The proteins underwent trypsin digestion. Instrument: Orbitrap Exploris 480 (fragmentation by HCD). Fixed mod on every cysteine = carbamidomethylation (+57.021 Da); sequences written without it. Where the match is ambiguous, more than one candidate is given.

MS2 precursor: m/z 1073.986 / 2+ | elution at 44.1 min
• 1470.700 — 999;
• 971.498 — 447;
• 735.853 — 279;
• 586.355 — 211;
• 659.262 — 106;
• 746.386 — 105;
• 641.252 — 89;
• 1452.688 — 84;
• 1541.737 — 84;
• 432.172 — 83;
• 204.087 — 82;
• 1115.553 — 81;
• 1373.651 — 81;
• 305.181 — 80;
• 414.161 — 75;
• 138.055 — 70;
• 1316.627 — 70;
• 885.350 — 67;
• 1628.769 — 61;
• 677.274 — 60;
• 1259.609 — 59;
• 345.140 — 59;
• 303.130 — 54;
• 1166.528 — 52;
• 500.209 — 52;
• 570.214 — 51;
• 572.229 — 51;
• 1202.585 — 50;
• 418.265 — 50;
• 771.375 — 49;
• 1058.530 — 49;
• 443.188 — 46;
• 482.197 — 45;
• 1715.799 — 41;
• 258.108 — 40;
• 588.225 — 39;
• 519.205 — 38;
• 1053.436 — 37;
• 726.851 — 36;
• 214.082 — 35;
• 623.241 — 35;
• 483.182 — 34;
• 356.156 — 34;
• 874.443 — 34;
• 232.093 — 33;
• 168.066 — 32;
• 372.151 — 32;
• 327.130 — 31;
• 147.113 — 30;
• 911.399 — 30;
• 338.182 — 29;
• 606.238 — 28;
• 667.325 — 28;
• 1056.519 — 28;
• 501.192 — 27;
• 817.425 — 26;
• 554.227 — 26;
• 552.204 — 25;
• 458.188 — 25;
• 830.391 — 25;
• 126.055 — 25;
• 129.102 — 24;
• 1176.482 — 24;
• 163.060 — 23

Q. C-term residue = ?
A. Lysine, symbol K.

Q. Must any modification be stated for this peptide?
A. No, none.

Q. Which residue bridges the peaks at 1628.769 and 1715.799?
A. For a gap of 87.030, the match is serine (S), with residue mass 87.032.

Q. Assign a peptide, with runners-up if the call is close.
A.
1) SSGAESSAPGGGSGSPGACPALGTK (0.99)

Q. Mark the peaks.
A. 129.102: y1-H2O, 147.113: y1, 214.082: b3-H2O, 232.093: b3, 258.108: int GAE, 303.130: b4, 305.181: y3, 345.140: int SGAE, 356.156: int PGGGS, 414.161: b5-H2O, 418.265: y4, 432.172: b5, 501.192: b6-H2O, 519.205: b6, 586.355: y6, 588.225: b7-H2O, 606.238: b7, 659.262: b8-H2O, 677.274: b8, 726.851: y17-H2O^2+, 735.853: y17^2+, 746.386: y7, 771.375: y18^2+, 817.425: y8, 874.443: y9, 971.498: y10, 1058.530: y11, 1115.553: y12, 1176.482: b15, 1202.585: y13, 1259.609: y14, 1316.627: y15, 1373.651: y16, 1452.688: y17-H2O, 1470.700: y17, 1541.737: y18, 1628.769: y19, 1715.799: y20

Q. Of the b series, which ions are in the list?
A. b3, b4, b5, b6, b7, b8 and b15.

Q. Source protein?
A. Reticulon-3 (RTN3, Q08D83), residues 17 to 41.